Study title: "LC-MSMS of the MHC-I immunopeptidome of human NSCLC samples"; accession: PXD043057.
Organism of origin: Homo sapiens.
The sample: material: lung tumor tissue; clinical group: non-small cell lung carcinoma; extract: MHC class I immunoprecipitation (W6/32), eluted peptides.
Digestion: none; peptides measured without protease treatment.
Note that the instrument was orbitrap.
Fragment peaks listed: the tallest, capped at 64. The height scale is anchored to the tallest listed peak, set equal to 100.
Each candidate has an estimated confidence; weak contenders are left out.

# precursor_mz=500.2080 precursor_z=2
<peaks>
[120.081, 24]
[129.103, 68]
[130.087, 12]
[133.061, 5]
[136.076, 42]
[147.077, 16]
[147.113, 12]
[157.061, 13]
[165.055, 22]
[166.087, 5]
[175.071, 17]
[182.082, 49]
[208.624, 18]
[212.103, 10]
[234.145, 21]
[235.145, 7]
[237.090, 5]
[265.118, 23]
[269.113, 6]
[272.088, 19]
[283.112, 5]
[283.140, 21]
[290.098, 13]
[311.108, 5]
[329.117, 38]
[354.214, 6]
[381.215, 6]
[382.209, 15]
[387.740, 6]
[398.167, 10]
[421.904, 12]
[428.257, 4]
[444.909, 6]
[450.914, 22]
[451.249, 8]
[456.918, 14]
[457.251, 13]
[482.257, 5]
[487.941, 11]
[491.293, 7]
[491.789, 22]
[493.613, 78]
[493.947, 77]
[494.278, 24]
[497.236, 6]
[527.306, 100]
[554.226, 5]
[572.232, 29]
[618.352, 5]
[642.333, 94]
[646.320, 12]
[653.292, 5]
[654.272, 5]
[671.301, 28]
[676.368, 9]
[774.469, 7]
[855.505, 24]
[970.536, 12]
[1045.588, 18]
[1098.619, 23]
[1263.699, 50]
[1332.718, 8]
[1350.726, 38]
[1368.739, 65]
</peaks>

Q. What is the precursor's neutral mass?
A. By the relation M = (m/z − 1.00728) × 2, M is 998.401 Da.

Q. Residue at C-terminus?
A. Tyrosine, Y.

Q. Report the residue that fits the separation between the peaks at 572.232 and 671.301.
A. The gap is 99.069, which matches valine (V), residue mass 99.068.

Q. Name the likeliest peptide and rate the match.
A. SSDPNAVM(+15.99)Y (99%)

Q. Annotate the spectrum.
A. [(182.082, "y1+"), (329.117, "y2+"), (175.071, "b2+"), (290.098, "b3+"), (572.232, "b6+"), (671.301, "b7+"), (265.118, "y2-CH4SO+"), (311.108, "y2-H2O+"), (646.320, "y6-CH4SO+"), (157.061, "b2-H2O+"), (272.088, "b3-H2O+"), (554.226, "b6-H2O+"), (653.292, "b7-H2O+"), (654.272, "b7-NH3+"), (147.077, "a2+"), (283.140, "int. PNA"), (382.209, "int. PNAV"), (398.167, "int. DPNA"), (136.076, "immonium Y")]
Likely co-fragmented peptide: RRVDDFKKAFSK (3+), giving y1+ 147.113, y2+ 234.145, y3+ 381.215, b4+ 527.306, b5+ 642.333, y7+ 855.505, y8+ 970.536, b8+ 1045.588, b10+ 1263.699, b11+ 1350.726